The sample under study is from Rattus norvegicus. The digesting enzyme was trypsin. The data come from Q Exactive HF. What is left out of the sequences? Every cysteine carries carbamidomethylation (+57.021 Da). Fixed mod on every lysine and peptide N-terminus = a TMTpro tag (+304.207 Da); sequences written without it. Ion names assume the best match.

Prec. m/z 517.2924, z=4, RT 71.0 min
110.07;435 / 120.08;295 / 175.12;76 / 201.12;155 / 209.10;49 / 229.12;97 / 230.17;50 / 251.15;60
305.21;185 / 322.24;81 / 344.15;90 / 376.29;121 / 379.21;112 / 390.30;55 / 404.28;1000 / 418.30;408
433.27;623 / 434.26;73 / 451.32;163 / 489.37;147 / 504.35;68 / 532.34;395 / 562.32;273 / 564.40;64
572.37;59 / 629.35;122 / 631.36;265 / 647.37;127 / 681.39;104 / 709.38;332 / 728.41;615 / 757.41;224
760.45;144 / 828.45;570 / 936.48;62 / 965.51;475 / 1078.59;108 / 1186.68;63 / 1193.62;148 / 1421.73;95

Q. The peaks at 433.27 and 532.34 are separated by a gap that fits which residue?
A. The two peaks differ by 99.07; this matches valine (V), residue mass 99.07.

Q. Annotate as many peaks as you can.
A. 175.12 = y1; 379.21 = y3; 629.35 = y5; 757.41 = y6; 828.45 = y7; 965.51 = y8; 1078.59 = y9; 1193.62 = y10; 1421.73 = y12; 433.27 = b1; 532.34 = b2; 760.45 = b4; 504.35 = a2; 201.12 = int(LD-CO); 209.10 = int(HA); 229.12 = int(LD); 251.15 = int(LH); 344.15 = int(DID); 110.07 = imm(H); 120.08 = imm(F); 305.21 = intact tag

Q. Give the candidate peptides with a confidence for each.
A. QVLDIDLHAQIHFGR, firm, 99%

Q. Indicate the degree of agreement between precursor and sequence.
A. Referenced to the computed m/z of 517.2921, the error is +0.6 ppm.

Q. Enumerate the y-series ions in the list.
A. y1, y3, y5, y6, y7, y8, y9, y10 and y12.